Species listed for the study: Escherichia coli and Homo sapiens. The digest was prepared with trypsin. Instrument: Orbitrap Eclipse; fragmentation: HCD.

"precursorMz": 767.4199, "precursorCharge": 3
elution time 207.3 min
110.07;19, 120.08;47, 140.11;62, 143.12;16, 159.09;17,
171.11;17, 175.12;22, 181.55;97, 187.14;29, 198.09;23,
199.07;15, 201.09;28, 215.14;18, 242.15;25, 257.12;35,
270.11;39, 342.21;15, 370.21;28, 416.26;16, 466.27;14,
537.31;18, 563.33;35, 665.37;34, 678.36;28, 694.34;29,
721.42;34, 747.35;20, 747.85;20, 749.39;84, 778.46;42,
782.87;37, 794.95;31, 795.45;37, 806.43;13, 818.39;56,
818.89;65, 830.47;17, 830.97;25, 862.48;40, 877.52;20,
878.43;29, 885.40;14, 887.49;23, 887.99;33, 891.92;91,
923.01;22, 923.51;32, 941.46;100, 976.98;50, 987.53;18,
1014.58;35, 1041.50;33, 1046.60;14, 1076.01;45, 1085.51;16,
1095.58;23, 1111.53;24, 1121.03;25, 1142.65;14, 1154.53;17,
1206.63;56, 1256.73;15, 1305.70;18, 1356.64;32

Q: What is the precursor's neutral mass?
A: Result 2299.238 Da; calc: (m/z − 1.00728) × 3.

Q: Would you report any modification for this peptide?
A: Yes, it is modified: carbamidomethylation on C12 and propionylation on K13.

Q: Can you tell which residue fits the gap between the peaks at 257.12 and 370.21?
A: The step is 113.09; leucine or isoleucine (L/I) has residue mass 113.08 and matches it.

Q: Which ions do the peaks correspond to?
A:
mz,ion
175.12,y1
416.26,y4
563.33,y5
678.36,y6
749.39,y7
862.48,y8
1046.60,y9
1206.63,y10
1305.70,y11
257.12,b3
370.21,b4
342.21,y3-NH3
466.27,b5-NH3
242.15,int. GLA
120.08,imm. F

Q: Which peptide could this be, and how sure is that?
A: AANILVGENLVC[+57.0215]K[+56.0262]IADFGLAR
Estimated confidence: 90%

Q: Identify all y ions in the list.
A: y1, y4, y5, y6, y7, y8, y9, y10 and y11.